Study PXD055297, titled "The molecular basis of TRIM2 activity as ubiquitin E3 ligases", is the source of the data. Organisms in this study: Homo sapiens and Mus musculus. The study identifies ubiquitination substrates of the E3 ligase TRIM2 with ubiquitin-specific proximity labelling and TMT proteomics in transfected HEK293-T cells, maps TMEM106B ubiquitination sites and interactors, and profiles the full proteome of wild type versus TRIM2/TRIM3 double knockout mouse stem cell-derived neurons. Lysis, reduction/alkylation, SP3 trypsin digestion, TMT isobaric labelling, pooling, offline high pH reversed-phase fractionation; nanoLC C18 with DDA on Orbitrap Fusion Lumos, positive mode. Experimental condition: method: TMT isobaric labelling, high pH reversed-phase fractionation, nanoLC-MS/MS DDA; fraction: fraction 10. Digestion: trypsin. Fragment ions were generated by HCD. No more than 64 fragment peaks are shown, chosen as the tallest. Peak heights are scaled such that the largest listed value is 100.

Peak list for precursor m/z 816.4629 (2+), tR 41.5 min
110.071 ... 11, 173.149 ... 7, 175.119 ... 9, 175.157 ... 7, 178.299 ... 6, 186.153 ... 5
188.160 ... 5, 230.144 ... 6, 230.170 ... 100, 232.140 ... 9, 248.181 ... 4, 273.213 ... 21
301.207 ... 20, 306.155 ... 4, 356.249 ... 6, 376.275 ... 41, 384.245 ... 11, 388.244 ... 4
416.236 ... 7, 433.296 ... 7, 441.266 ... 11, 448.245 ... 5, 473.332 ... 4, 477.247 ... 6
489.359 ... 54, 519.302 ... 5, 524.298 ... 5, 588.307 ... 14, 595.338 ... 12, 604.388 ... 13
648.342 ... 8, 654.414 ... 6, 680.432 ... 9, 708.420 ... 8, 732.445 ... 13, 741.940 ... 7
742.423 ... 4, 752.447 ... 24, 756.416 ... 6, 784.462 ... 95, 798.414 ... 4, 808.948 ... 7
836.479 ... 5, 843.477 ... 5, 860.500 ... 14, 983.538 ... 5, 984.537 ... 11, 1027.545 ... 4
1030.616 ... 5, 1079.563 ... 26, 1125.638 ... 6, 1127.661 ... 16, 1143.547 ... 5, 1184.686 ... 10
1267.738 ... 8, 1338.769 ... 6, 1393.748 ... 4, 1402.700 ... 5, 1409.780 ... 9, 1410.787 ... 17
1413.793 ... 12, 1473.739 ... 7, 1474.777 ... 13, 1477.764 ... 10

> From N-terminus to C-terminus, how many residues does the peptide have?
A total of 11 residues.

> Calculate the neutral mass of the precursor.
A neutral mass of 1630.911 Da follows from (m/z − 1.00728) × 2.

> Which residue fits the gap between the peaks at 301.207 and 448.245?
The gap is 147.038, which matches methionine (M) with oxidation, residue mass 147.035.

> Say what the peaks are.
376.275 [y1]; 489.359 [y2]; 604.388 [y3]; 732.445 [y4]; 860.500 [y5]; 1030.616 [y7]; 1127.661 [y8]; 1184.686 [y9]; 301.207 [b1]; 448.245 [b2]; 843.477 [y5-NH3]; 384.245 [b2-CH4SO]; 441.266 [b3-CH4SO]; 595.338 [b5-CH4SO]; 708.420 [b6-CH4SO]; 836.479 [b7-CH4SO]; 1079.563 [b9-CH4SO]; 273.213 [a1]; 784.462 [precursor-CH4SO++]; 230.170 [cleaved tag]

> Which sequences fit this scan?
(+229.16)-AM(+15.99)GPGIQQDIK(+229.16)
Est. probability: 99%

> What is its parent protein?
Serine/threonine-protein kinase mTOR (MTOR, P42345, Homo sapiens), residues 492 to 502 (shared; other genes: 1).

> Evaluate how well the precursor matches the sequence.
Theoretical m/z = 816.4632, thus error = -0.4 ppm.

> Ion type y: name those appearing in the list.
y1, y2, y3, y4, y5, y7, y8 and y9.

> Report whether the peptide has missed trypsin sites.
No site was missed.